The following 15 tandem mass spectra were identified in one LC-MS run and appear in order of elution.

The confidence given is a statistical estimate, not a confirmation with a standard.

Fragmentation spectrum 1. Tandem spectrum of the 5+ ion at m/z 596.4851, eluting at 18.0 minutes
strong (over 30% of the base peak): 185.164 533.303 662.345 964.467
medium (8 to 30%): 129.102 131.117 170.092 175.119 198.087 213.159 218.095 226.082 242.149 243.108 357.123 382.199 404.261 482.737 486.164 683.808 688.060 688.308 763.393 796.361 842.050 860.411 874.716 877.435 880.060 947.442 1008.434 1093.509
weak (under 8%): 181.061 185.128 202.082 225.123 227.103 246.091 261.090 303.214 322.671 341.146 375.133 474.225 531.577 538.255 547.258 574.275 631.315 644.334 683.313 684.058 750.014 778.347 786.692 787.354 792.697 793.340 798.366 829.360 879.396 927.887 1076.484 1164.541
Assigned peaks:
y(1) 175.119
y(2) 303.214
y(3) 404.261
y(4) 533.303
y(5) 662.345
y(6) 763.393
y(6)²⁺ 382.199
y(7) 877.435
y(8) 964.467
y(8)²⁺ 482.737
y(9) 1093.509
y(9)²⁺ 547.258
y(10) 1164.541
y(12)²⁺ 683.313
y(14)²⁺ 796.361
y(15)²⁺ 860.411
y(20)³⁺ 798.366
y(21)³⁺ 842.050
y(22)³⁺ 880.060
b(2) 213.159
y(5)-H2O 644.334
y(5)-H2O²⁺ 322.671
y(8)-NH3 947.442
y(8)-NH3²⁺ 474.225
y(9)-NH3 1076.484
y(9)-H2O²⁺ 538.255
y(14)-H2O²⁺ 787.354
a(2) 185.164
internal NS 202.082
internal NM-CO 218.095
internal PE 227.103
internal LQ 242.149
internal QN 243.108
internal NM 246.091
internal ME 261.090
internal PEN 341.146
internal NME-H2O 357.123
internal NME 375.133
Suggested sequence: VLQNMEQC[Carbamidomethyl]QKKPENSAESNTEETKR [99%]

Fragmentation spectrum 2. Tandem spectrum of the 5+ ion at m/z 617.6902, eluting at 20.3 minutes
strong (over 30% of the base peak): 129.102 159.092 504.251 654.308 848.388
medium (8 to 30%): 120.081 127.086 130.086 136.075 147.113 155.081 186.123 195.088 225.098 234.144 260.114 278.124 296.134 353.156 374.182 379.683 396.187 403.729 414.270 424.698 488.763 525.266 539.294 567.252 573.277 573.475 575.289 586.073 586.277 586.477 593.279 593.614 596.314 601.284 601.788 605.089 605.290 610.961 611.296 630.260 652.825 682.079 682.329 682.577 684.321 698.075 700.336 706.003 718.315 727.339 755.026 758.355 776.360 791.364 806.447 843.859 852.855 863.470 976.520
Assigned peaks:
y(1) 147.113
y(2) 234.144
y(4) 525.266
y(5) 654.308
y(6) 791.364
y(6)²⁺ 396.187
y(7) 848.388
y(7)²⁺ 424.698
y(19)³⁺ 727.339
y(20)³⁺ 776.360
y(26)⁵⁺ 586.073
b(3) 296.134
b(4) 353.156
b(7) 630.260
b(8) 758.355
b(8)²⁺ 379.683
y(1)-H2O 129.102
y(1)-NH3 130.086
b(3)-H2O 278.124
imm F 120.081
imm Y 136.075
y(26)⁵⁺ M+1 586.277
y(26)⁵⁺ M+2 586.477
Suggested sequence: ASHGYGGKFGVEQDRM[Oxidation]DKSAVGHEYQSK [90%]

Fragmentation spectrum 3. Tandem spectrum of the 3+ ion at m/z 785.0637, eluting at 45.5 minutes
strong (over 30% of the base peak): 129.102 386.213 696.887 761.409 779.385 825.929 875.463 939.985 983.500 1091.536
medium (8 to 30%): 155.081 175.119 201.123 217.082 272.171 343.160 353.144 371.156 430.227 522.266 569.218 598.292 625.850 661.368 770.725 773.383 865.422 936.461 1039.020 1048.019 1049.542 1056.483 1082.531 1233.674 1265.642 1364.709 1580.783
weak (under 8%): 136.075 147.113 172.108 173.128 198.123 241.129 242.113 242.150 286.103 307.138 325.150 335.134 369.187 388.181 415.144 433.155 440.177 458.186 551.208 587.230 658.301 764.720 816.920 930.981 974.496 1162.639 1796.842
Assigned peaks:
y(1) 175.119
y(2) 272.171
y(3) 386.213
y(5) 598.292
y(11)²⁺ 625.850
y(12)²⁺ 661.368
y(13)²⁺ 696.887
y(14)²⁺ 761.409
y(15)²⁺ 825.929
y(16)²⁺ 875.463
y(17)²⁺ 939.985
y(18)²⁺ 983.500
y(19)²⁺ 1048.019
y(20)²⁺ 1091.536
b(1) 172.108
b(3) 388.181
y(3)-NH3 369.187
y(7)-NH3 865.422
y(8)-NH3 936.461
y(9)-NH3 1049.542
y(10)-NH3 1162.639
y(11)-NH3 1233.674
y(15)-H2O²⁺ 816.920
y(17)-H2O²⁺ 930.981
y(18)-H2O²⁺ 974.496
y(19)-H2O²⁺ 1039.020
y(20)-H2O²⁺ 1082.531
b(2)-H2O 241.129
b(2)-NH3 242.113
b(3)-NH3 371.156
b(4)-NH3 458.186
b(5)-NH3 587.230
b(6)-H2O²⁺ 343.160
precursor-NH3³⁺ 779.385
internal SE 217.082
internal SESE 433.155
Suggested sequence: [Carbamyl]-KSESEVEEAAAIIAQRPDNPR [99%]

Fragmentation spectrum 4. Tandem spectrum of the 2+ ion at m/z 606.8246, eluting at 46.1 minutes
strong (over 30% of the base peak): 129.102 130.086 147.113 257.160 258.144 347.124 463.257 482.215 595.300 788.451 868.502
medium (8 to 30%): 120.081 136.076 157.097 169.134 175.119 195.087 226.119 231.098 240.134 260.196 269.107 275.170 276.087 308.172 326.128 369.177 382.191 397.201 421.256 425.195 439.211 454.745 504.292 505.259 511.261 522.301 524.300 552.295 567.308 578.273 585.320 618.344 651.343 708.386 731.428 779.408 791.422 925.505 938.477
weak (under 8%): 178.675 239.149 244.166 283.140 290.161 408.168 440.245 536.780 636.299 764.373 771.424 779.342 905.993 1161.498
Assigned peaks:
y(1) 147.113
y(2) 275.170
y(4) 505.259
y(5) 618.344
y(6) 731.428
y(7) 788.451
y(8) 925.505
y(8)²⁺ 463.257
b(1) 157.097
b(3) 425.195
b(4) 482.215
b(5) 595.300
b(6) 708.386
b(8) 938.477
y(1)-NH3 130.086
y(2)-H2O 257.160
y(2)-NH3 258.144
y(7)-NH3 771.424
y(8)-NH3²⁺ 454.745
b(7)-H2O 791.422
a(1) 129.102
a(3) 397.201
a(5) 567.308
internal HG 195.087
internal TE 231.098
internal MH 269.107
internal HGI 308.172
internal MHG 326.128
internal HGIL 421.256
internal MHGI 439.211
Suggested sequence: [Carbamyl]-LMHGILTEQK [99%]

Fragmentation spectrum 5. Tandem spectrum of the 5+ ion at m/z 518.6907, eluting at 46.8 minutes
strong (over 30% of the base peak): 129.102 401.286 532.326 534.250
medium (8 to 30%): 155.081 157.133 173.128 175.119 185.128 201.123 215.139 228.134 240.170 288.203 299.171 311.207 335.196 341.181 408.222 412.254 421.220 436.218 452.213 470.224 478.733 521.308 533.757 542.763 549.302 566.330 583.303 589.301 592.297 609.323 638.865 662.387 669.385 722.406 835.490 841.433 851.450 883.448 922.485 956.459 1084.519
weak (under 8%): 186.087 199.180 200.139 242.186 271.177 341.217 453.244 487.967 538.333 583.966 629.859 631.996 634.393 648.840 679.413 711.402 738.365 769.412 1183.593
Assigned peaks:
y(1) 175.119
y(2) 288.203
y(3) 401.286
y(4) 532.326
y(5) 669.385
y(5)²⁺ 335.196
y(7) 841.433
y(7)²⁺ 421.220
y(8) 956.459
y(8)²⁺ 478.733
y(9) 1084.519
y(9)²⁺ 542.763
y(10) 1183.593
y(10)²⁺ 592.297
y(11)²⁺ 648.840
y(15)²⁺ 883.448
y(15)³⁺ 589.301
y(16)³⁺ 631.996
y(2)-NH3 271.177
y(8)-NH3²⁺ 470.224
y(9)-H2O²⁺ 533.757
y(9)-NH3²⁺ 534.250
b(4)-NH3 453.244
b(5)-NH3 566.330
b(6)-NH3 679.413
b(11)-NH3²⁺ 638.865
internal IA-CO 157.133
internal IA 185.128
internal AN 186.087
internal NL-CO 200.139
internal NL 228.134
internal LK 242.186
internal IAN 299.171
internal KPD 341.181
internal NLL 341.217
internal IANL 412.254
Suggested sequence: [Carbamyl]-KIANLLKPDKEIVQDGDHMIIR [99%]

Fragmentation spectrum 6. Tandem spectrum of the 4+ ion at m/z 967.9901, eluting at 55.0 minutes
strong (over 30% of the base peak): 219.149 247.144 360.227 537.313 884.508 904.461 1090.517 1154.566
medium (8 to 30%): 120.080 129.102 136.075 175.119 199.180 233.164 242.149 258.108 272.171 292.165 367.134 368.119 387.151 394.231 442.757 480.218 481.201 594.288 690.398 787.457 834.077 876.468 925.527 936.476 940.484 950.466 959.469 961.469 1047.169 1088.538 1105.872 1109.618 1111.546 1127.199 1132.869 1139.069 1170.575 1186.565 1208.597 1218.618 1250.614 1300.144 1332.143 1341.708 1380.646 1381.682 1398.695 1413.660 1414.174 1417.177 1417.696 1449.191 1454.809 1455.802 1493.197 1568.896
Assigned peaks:
y(1) 175.119
y(2) 272.171
y(6) 690.398
y(7) 787.457
y(7)²⁺ 394.231
y(8) 884.508
y(8)²⁺ 442.757
y(10) 1109.618
y(16)²⁺ 940.484
y(20)²⁺ 1186.565
y(21)²⁺ 1250.614
y(21)³⁺ 834.077
y(22)²⁺ 1332.143
y(23)²⁺ 1413.660
y(24)²⁺ 1449.191
y(26)³⁺ 1047.169
y(28)³⁺ 1132.869
y(29)³⁺ 1170.575
b(2) 247.144
b(3) 360.227
b(22)²⁺ 1380.646
b(24)²⁺ 1493.197
y(20)-CH4SO²⁺ 1154.566
y(21)-CH4SO²⁺ 1218.618
y(22)-CH4SO²⁺ 1300.144
y(23)-CH4SO²⁺ 1381.682
a(2) 219.149
internal LQ 242.149
internal QE 258.108
internal YK 292.165
internal QEE 387.151
imm F 120.080
imm Y 136.075
y(23)²⁺ M+1 1414.174
Suggested sequence: VFLLQEELAYYKSEEM[Oxidation]EEENRIPQPPPIAHPR [99%]

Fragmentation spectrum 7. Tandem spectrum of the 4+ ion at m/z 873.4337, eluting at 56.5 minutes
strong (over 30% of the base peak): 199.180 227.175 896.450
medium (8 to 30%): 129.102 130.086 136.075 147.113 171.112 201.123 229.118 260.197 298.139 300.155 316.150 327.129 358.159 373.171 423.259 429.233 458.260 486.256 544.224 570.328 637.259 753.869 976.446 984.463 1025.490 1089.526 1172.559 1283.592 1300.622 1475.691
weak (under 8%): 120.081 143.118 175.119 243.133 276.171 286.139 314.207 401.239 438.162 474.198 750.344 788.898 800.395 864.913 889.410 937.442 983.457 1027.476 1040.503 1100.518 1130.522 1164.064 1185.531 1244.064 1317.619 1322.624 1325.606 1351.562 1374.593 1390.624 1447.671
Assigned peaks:
y(1) 147.113
y(2) 260.197
y(3) 423.259
y(4) 570.328
y(7) 896.450
y(8) 1025.490
y(9) 1172.559
y(10) 1300.622
y(18)²⁺ 1164.064
y(20)²⁺ 1325.606
b(2) 227.175
b(3) 314.207
b(4) 429.233
y(1)-H2O 129.102
y(1)-NH3 130.086
y(10)-NH3 1283.592
a(2) 199.180
a(4) 401.239
internal IG-CO 143.118
internal IG 171.112
internal LS 201.123
internal DI 229.118
internal LE 243.133
internal FK 276.171
internal DIG 286.139
internal LSD-H2O 298.139
internal GLE 300.155
internal LSD 316.150
internal PND 327.129
internal IED 358.159
internal SDIG 373.171
internal PNDF 474.198
internal PNDFY 637.259
internal PNDFYL 750.344
imm F 120.081
imm Y 136.075
Suggested sequence: ILSDIGLEYC[Carbamidomethyl]KEHIEDFKQFEPNDFYLK [99%]

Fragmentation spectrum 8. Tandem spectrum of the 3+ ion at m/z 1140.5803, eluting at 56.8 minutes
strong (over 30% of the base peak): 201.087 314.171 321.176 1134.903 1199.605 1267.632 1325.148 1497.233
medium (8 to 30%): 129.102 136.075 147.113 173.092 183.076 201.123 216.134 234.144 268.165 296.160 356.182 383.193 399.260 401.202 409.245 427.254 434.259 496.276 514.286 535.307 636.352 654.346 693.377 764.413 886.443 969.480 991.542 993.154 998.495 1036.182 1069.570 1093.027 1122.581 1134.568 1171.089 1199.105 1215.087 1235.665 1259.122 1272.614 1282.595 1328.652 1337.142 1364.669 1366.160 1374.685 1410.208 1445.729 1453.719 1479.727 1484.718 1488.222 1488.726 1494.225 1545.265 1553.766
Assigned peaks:
y(1) 147.113
y(2) 234.144
y(3) 321.176
y(4) 434.259
y(5) 535.307
y(6) 636.352
y(7) 693.377
y(8) 764.413
y(10) 991.542
y(10)²⁺ 496.276
y(11) 1122.581
y(12) 1235.665
y(19)²⁺ 1069.570
y(22)²⁺ 1199.105
y(23)²⁺ 1267.632
y(24)²⁺ 1325.148
y(25)²⁺ 1374.685
y(26)²⁺ 1410.208
y(27)²⁺ 1453.719
y(28)²⁺ 1497.233
y(29)²⁺ 1553.766
y(29)³⁺ 1036.182
b(2) 201.087
b(3) 314.171
b(4) 427.254
b(5) 514.286
b(9) 886.443
b(13) 1282.595
b(20)²⁺ 1093.027
b(22)²⁺ 1215.087
b(24)²⁺ 1328.652
y(1)-H2O 129.102
y(2)-H2O 216.134
y(23)-NH3²⁺ 1259.122
y(25)-NH3²⁺ 1366.160
y(28)-H2O²⁺ 1488.222
y(28)-NH3²⁺ 1488.726
y(29)-NH3²⁺ 1545.265
b(2)-H2O 183.076
b(3)-H2O 296.160
b(4)-H2O 409.245
b(7)-H2O 654.346
b(28)-H2O²⁺ 1484.718
a(2) 173.092
a(4) 399.260
precursor-H2O³⁺ 1134.568
precursor-NH3³⁺ 1134.903
internal LS 201.123
y(22)²⁺ M+1 1199.605
Suggested sequence: EALLSSAVDHGSDEVKFRQDLMNIAGTTLSSK [99%]

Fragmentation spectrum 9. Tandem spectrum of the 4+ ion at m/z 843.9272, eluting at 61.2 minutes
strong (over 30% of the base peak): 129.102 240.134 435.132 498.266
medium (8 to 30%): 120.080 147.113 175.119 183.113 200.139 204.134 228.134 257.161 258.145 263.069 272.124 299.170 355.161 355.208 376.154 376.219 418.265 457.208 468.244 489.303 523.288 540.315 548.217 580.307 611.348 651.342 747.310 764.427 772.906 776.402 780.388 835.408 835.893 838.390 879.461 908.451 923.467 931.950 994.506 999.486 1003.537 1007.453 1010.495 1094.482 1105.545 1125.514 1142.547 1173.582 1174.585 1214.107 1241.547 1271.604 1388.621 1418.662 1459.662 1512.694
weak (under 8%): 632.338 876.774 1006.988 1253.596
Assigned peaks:
y(1) 147.113
y(3) 376.219
y(4) 523.288
y(5) 580.307
y(6) 651.342
y(7) 764.427
y(8) 879.461
y(9) 1010.495
y(10) 1125.514
y(11) 1253.596
y(21)²⁺ 1214.107
b(2) 258.145
b(13)³⁺ 498.266
y(1)-H2O 129.102
y(2)-H2O 257.161
y(16)-H2O²⁺ 931.950
b(2)-H2O 240.134
b(3)-H2O 355.161
b(9)-H2O 999.486
b(20)-NH3²⁺ 1173.582
internal AEA 272.124
internal DM[Oxidation]L 376.154
imm F 120.080
Suggested sequence: EKDM[Oxidation]LLAEAFSLKQQLEEKDMDIAGFTQK [90%]

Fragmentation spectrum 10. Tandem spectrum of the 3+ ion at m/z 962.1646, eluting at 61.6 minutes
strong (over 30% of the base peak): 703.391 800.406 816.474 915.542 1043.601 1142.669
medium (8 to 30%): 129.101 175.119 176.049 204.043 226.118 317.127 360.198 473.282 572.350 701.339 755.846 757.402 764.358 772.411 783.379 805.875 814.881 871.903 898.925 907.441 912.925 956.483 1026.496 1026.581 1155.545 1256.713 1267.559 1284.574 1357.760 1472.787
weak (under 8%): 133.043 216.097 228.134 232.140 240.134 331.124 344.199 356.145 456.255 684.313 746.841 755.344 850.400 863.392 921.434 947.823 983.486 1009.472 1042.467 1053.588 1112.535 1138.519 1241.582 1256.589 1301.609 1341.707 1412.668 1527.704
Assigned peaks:
y(1) 175.119
y(2) 232.140
y(4) 360.198
y(5) 473.282
y(6) 572.350
y(7) 703.391
y(8) 816.474
y(9) 915.542
y(10) 1043.601
y(11) 1142.669
y(12) 1256.713
y(13) 1357.760
y(14) 1472.787
b(1) 204.043
b(2) 317.127
b(5) 701.339
b(6) 800.406
b(8) 1026.496
b(9) 1155.545
b(10) 1284.574
b(11) 1412.668
b(12) 1527.704
b(12)²⁺ 764.358
b(13)²⁺ 814.881
b(14)²⁺ 871.903
b(15)²⁺ 921.434
y(5)-NH3 456.255
y(10)-NH3 1026.581
b(5)-NH3 684.313
b(6)-NH3 783.379
b(8)-NH3 1009.472
b(9)-NH3 1138.519
b(10)-NH3 1267.559
b(12)-NH3²⁺ 755.846
b(13)-H2O²⁺ 805.875
b(14)-NH3²⁺ 863.392
b(15)-NH3²⁺ 912.925
a(1) 176.049
a(6) 772.411
a(10) 1256.589
precursor-NH3³⁺ 956.483
internal TN 216.097
internal VQ 228.134
internal DTN 331.124
internal VLM 344.199
internal PEE 356.145
imm C(cam) 133.043
Suggested sequence: [Carbamyl]-C[Carbamidomethyl]LLDRVPEEEKDTNVQVLMVLGAGR [99%]

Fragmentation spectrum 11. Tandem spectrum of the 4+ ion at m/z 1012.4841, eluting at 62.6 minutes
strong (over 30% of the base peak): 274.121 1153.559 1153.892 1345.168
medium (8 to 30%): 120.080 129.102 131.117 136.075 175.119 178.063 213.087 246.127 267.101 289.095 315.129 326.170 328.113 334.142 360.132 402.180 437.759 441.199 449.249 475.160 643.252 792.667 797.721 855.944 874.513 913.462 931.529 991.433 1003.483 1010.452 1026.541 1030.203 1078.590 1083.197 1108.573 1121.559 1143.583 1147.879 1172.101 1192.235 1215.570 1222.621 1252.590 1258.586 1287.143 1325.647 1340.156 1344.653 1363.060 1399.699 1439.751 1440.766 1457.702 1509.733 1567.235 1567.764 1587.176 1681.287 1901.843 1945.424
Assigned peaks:
y(1) 175.119
y(7) 874.513
y(7)²⁺ 437.759
y(8) 931.529
y(9) 1078.590
y(12) 1439.751
y(14)²⁺ 855.944
y(15)²⁺ 913.462
y(17)²⁺ 1026.541
y(19)²⁺ 1143.583
y(20)²⁺ 1172.101
y(21)²⁺ 1222.621
y(22)²⁺ 1287.143
y(23)²⁺ 1344.653
y(26)²⁺ 1509.733
y(27)²⁺ 1567.235
y(29)²⁺ 1681.287
y(30)³⁺ 1153.559
y(32)³⁺ 1215.570
b(2) 274.121
b(3) 402.180
y(24)-H2O²⁺ 1399.699
y(25)-NH3²⁺ 1457.702
a(2) 246.127
internal DP 213.087
internal C[Carbamidomethyl]Q 289.095
internal QAD 315.129
internal PDL 326.170
internal DPD 328.113
internal C[Carbamidomethyl]QA 360.132
internal C[Carbamidomethyl]QAD 475.160
internal PDLDSD 643.252
imm F 120.080
imm Y 136.075
y(30)³⁺ M+1 1153.892
y(12) M+1 1440.766
Suggested sequence: LC[Carbamidomethyl]QADPDLDSDKDETGAYLIDRDPTYFGPVLNYLR isolated at M+1 [90%]

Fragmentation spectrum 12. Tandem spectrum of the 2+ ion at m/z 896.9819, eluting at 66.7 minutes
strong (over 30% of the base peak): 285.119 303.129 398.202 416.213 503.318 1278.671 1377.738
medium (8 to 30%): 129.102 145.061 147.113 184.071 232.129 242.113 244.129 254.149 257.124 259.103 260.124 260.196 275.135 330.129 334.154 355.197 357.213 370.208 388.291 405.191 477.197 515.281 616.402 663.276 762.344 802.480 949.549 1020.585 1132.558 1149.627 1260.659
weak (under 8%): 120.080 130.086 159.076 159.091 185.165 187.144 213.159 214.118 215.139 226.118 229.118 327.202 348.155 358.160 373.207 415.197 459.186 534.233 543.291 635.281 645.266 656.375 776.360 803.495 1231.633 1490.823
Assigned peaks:
y(1) 147.113
y(2) 260.196
y(3) 388.291
y(4) 503.318
y(5) 616.402
y(6) 802.480
y(7) 949.549
y(8) 1020.585
y(9) 1149.627
y(10) 1278.671
y(11) 1377.738
y(12) 1490.823
b(1) 145.061
b(3) 303.129
b(4) 416.213
b(5) 515.281
y(1)-H2O 129.102
y(1)-NH3 130.086
y(10)-H2O 1260.659
b(2)-H2O 184.071
b(3)-H2O 285.119
b(4)-H2O 398.202
a(3) 275.135
internal GT 159.076
internal LV-CO 185.165
internal TL-CO 187.144
internal LV 213.159
internal TL 215.139
internal VE 229.118
internal DK 244.129
internal EEA 330.129
internal FW 334.154
internal EAF 348.155
internal IDK 357.213
internal VEE 358.160
internal AFW 405.191
internal WID 415.197
internal EEAF 477.197
internal EAFW 534.233
internal WIDK 543.291
imm F 120.080
imm W 159.091
Suggested sequence: [Carbamyl]-TGTLVEEAFWIDKIK [99%]

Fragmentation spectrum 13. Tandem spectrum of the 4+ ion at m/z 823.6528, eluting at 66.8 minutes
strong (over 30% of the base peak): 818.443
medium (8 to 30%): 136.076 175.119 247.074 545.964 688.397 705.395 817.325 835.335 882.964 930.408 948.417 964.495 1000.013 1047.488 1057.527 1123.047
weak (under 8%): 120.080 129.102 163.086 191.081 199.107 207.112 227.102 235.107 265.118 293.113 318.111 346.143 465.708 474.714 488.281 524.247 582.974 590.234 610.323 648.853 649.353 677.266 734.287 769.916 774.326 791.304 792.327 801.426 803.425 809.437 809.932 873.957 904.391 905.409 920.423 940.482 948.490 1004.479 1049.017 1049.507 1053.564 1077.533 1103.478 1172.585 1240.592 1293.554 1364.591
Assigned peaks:
y(1) 175.119
y(4) 488.281
y(6) 688.397
y(7) 803.425
y(8) 940.482
y(9) 1053.564
y(11)²⁺ 648.853
y(12)²⁺ 705.395
y(13)²⁺ 769.916
y(14)²⁺ 818.443
y(14)³⁺ 545.964
y(15)²⁺ 882.964
y(16)²⁺ 964.495
y(17)²⁺ 1000.013
y(18)²⁺ 1057.527
y(19)²⁺ 1123.047
y(20)²⁺ 1172.585
b(1) 191.081
b(4) 590.234
b(5) 677.266
b(6) 734.287
b(7) 835.335
b(8) 948.417
b(8)²⁺ 474.714
b(9) 1047.488
b(9)²⁺ 524.247
b(11) 1293.554
b(12) 1364.591
y(14)-H2O²⁺ 809.437
y(14)-NH3²⁺ 809.932
y(15)-H2O²⁺ 873.957
y(18)-NH3²⁺ 1049.017
b(7)-H2O 817.325
b(8)-H2O 930.408
b(8)-H2O²⁺ 465.708
a(1) 163.086
a(8) 920.423
internal EP-CO 199.107
internal AY-CO 207.112
internal EP 227.102
internal AY 235.107
internal MD 247.074
internal YE-CO 265.118
internal YE 293.113
internal MDA 318.111
internal VMD 346.143
imm F 120.080
imm Y 136.076
y(11)²⁺ M+1 649.353
Suggested sequence: [Carbamyl]-FFDHSGTLVMDAYEPEISRLHDSLAIER [99%]

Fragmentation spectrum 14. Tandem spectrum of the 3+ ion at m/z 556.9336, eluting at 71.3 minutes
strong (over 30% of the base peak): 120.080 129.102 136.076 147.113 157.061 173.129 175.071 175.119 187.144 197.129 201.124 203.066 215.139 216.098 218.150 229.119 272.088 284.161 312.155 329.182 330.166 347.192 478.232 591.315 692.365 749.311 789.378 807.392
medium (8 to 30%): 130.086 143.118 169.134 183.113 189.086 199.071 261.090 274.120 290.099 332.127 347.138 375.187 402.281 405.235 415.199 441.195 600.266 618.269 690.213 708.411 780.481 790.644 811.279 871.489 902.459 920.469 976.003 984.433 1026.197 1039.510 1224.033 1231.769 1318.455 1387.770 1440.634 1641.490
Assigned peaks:
y(1) 147.113
y(2) 218.150
y(3) 347.192
y(4) 478.232
y(5) 591.315
y(6) 692.365
y(7) 807.392
y(8) 920.469
b(2) 203.066
b(3) 290.099
b(6) 618.269
b(7) 749.311
y(1)-H2O 129.102
y(1)-NH3 130.086
y(2)-NH3 201.124
y(3)-H2O 329.182
y(3)-NH3 330.166
y(7)-H2O 789.378
y(8)-H2O 902.459
b(3)-H2O 272.088
b(6)-H2O 600.266
a(2) 175.071
internal IT-CO 187.144
internal IT-H2O 197.129
internal IT 215.139
internal TN 216.098
internal LD 229.119
internal MQ[Deamidated] 261.090
internal MQ[Deamidated]A 332.127
internal TNM 347.138
Suggested sequence: SDSITNMLDTLMQ[Deamidated]AK [99%]

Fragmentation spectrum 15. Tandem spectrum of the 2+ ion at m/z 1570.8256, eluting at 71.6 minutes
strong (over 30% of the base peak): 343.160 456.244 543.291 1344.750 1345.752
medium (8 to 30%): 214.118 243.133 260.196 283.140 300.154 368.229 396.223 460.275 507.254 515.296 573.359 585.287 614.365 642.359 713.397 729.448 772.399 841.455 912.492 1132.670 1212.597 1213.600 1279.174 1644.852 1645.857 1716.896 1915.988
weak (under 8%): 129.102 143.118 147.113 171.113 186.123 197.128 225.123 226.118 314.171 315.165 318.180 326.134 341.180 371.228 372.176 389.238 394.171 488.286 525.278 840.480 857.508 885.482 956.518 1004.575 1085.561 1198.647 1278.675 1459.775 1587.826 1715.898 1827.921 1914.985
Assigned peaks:
y(1) 147.113
y(2) 260.196
y(3) 389.238
y(4) 460.275
y(5) 573.359
y(7) 729.448
y(8) 857.508
y(9) 1004.575
y(10) 1132.670
y(12) 1344.750
y(13) 1459.775
y(15) 1587.826
y(16) 1644.852
y(17) 1715.898
y(19) 1914.985
y(26)²⁺ 1278.675
b(2) 214.118
b(3) 343.160
b(4) 456.244
b(5) 585.287
y(1)-H2O 129.102
y(3)-H2O 371.228
y(8)-NH3 840.480
a(2) 186.123
a(3) 315.165
internal GL-CO 143.118
internal GL 171.113
internal LE-H2O 225.123
internal PGA 226.118
internal LE 243.133
internal PGAG 283.140
internal IAE 314.171
internal GLF 318.180
internal PDK 341.180
internal ELE 372.176
internal PGAGL 396.223
internal PGAGLF 543.291
y(12) M+1 1345.752
y(16) M+1 1645.857
y(17) M+1 1716.896
y(19) M+1 1915.988
Suggested sequence: [Carbamyl]-GLELEPGAGLFVAQAGGADPDKFQGVIAELK [99%]

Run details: The sample comes from Homo sapiens. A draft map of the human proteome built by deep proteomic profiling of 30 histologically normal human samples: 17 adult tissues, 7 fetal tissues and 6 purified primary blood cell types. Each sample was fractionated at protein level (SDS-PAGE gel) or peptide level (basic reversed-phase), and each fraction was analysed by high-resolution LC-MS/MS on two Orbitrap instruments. The sample: clinical group: histologically normal; time: fetal; material: testis; extract: basic reversed-phase peptide fractionation; method: basic reversed-phase fractionation, LTQ Orbitrap Elite; fraction: 26. Proteins were cut into peptides with trypsin. Fragmentation used: HCD.